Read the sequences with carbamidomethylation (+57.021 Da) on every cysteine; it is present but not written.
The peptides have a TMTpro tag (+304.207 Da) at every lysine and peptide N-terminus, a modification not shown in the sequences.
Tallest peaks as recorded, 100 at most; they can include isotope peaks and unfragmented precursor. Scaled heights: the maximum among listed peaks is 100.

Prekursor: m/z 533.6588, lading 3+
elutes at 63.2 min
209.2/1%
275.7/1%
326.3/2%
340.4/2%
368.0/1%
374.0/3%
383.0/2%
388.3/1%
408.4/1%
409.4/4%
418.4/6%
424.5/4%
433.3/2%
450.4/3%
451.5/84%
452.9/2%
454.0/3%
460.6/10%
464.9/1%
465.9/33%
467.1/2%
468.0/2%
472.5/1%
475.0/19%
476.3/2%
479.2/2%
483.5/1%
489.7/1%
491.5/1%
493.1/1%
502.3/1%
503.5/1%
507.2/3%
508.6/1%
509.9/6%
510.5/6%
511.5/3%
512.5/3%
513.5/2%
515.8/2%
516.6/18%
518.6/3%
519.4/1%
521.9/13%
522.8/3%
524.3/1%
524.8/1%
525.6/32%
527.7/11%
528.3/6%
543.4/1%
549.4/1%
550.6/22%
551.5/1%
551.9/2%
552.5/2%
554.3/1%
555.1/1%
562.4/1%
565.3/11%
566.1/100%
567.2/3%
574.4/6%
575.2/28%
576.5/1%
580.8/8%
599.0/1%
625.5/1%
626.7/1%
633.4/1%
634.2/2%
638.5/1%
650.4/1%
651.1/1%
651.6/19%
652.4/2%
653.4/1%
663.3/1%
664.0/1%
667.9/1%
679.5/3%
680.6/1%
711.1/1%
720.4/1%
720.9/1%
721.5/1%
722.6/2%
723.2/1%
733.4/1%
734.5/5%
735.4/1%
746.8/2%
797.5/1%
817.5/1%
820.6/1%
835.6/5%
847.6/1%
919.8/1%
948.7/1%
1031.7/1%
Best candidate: TEAGATLTVK 99%
Modified residues: only the fixed ones | Calculated monoisotopic mass: 1597.9536 Da | Mass error: +0.6 ppm | Matched intensity: 69% | Bonds covered: 5 of 9 | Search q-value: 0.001 | Protein: Myosin-2 (Myh2, G3UW82) | Residues: 64-73 | Taxon: Mus musculus | Precursor neutral mass: 1597.955 Da
Identified fragments: 566.1 b9-H2O(2+), 451.5 y1, 465.9 b7-H2O(2+), 525.6 b8(2+), 575.2 b9(2+), 550.6 y2, 475.0 b7(2+), 651.6 y3, 516.6 b8-H2O(2+), 527.7 p-H2O(3+), 418.4 b6(2+), 835.6 b6, 734.5 b5, 424.5 y5-H2O(2+), 409.4 b6-H2O(2+), 326.3 y3(2+), 551.5 y2 13C, 735.4 b5 13C

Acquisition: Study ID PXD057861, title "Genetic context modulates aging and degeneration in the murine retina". Sample source (organism): Mus musculus. Digestion protease: trypsin. The mass spectrometer used was Orbitrap Eclipse, with CID as the fragmentation method. Fragment masses are of low resolution, good to about 0.5 m/z.